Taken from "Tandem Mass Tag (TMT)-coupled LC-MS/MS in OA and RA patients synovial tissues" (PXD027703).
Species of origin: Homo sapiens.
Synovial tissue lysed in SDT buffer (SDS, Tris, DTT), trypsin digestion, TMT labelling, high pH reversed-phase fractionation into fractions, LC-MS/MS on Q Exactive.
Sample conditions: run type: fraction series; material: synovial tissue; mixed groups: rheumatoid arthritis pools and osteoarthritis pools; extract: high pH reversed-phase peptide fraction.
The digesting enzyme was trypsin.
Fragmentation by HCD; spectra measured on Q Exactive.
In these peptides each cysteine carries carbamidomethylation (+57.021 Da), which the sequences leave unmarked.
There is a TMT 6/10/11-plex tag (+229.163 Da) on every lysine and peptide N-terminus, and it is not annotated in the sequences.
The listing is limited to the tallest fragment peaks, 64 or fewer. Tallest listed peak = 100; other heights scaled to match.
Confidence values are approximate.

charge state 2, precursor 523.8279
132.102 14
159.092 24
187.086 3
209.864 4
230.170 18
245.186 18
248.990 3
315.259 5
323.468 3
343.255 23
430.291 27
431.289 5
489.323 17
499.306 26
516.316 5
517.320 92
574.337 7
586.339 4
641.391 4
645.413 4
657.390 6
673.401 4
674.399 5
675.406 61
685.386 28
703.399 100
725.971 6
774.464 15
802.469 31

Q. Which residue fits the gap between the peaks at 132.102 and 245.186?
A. The gap is 113.084, which matches leucine or isoleucine (L/I), residue mass 113.084.

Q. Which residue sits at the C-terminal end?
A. Leucine or isoleucine (L/I)

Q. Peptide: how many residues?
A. 7 residues in total.

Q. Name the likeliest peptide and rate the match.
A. LSSWVLL [99%]

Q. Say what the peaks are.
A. {"y1": 132.102, "W immonium": 159.092, "cleaved tag": 230.170, "y2": 245.186, "a1": 315.259, "b1": 343.255, "b2": 430.291, "a3": 489.323, "b3-18": 499.306, "b3": 517.320, "a4": 675.406, "b4-18": 685.386, "b4": 703.399, "b5": 802.469}